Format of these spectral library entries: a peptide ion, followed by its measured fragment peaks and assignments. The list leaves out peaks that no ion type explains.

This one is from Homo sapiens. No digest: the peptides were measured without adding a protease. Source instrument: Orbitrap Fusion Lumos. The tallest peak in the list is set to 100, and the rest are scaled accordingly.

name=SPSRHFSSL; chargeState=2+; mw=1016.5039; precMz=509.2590
110.071 1.4 imm(H), 120.080 5.1 imm(F)
132.101 1.9 y1+, 157.096 4.1 a2+
175.070 3.4 internal-SS, 185.091 2.0 b2+
201.123 2.2 y2-H2O+, 219.134 8.6 y2+
283.145 1.7 b5++, 288.153 1.6 y3-H2O+
306.165 2.0 y3+, 428.225 2.3 b4+
565.282 11.7 b5+, 684.356 10.9 a6+
712.354 27.8 b6+, 781.376 18.4 b7-H2O+
799.382 27.4 b7+, 833.424 12.9 y7+
868.404 13.7 b8-H2O+, 886.410 20.5 b8+
930.476 16.3 y8+, 1017.507 100.0 p+
Match probability: 99%

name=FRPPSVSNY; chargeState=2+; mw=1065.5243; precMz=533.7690
120.080 29.1 imm(F), 136.076 84.9 imm(Y)
182.081 53.5 y1+, 202.081 19.5 internal-SN
279.096 14.3 y2-NH3+, 287.149 54.1 b2-NH3+
296.123 19.2 y2+, 304.176 36.5 b2+
386.211 11.2 b7++, 443.232 24.7 b8++
525.260 23.2 p-NH3++, 585.312 27.8 b5+
656.389 38.5 a6+, 684.381 100.0 b6+
743.413 16.0 a7+, 753.406 21.5 b7-H2O+
763.357 34.1 y7+, 771.414 92.8 b7+
885.457 83.3 b8+
Match probability: 99%

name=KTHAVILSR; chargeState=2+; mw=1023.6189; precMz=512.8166
209.103 1.3 internal-HA, 239.113 1.5 internal-TH
367.208 1.4 b3+, 375.234 1.0 y3+
438.245 1.2 b4+, 488.318 3.5 y4+
587.386 7.3 y5+, 658.423 14.0 y6+
795.482 40.5 y7+, 878.516 3.2 y8-H2O+
896.530 21.4 y8+, 1024.623 100.0 p+
Match probability: 99%